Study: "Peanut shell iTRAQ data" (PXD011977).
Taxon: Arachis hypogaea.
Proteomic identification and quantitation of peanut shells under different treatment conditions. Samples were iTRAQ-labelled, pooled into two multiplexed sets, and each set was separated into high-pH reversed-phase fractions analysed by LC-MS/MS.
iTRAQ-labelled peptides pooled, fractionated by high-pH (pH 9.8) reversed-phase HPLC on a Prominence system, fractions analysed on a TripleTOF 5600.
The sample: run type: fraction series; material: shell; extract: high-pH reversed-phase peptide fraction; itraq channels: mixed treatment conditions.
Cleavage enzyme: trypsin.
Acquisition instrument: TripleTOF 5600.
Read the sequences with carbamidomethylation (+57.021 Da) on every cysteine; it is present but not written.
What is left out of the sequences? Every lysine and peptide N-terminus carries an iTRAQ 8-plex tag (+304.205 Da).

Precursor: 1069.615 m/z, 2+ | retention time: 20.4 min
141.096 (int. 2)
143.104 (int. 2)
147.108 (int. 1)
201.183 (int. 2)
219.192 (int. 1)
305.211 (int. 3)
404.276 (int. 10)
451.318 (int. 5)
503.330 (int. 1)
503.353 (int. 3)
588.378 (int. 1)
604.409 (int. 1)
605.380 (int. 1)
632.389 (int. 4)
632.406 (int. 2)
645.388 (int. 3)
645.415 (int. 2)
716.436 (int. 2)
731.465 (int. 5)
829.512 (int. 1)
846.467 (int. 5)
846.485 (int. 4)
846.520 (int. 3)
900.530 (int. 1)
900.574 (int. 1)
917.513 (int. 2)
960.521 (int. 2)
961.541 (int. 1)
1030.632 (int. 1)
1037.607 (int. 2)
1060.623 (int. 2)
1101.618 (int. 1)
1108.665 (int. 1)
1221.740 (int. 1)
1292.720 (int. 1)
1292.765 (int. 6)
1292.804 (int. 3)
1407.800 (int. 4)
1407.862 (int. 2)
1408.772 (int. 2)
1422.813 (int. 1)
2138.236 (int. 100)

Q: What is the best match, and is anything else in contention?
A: VVEVN[Deamidated]ALAHALAGHK
P(correct): 0.99
Could also be: none found

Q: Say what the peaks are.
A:
y1 451.318
y2 588.378
y3 645.388
y4 716.436
y5 829.512
y6 900.574
y7 1037.607
y8 1108.665
y9 1221.740
y10 1292.765
y11 1407.800
b1 404.276
b2 503.353
b3 632.389
b4 731.465
b5 846.485
b6 917.513
b11 1422.813
b10-NH3 1292.720
a3 604.409
p-H2O 2+ 1060.623
tag ion 305.211

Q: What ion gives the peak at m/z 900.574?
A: The ion y6 accounts for m/z 900.574: the last 6 residues (ALAGHK), charge 1+.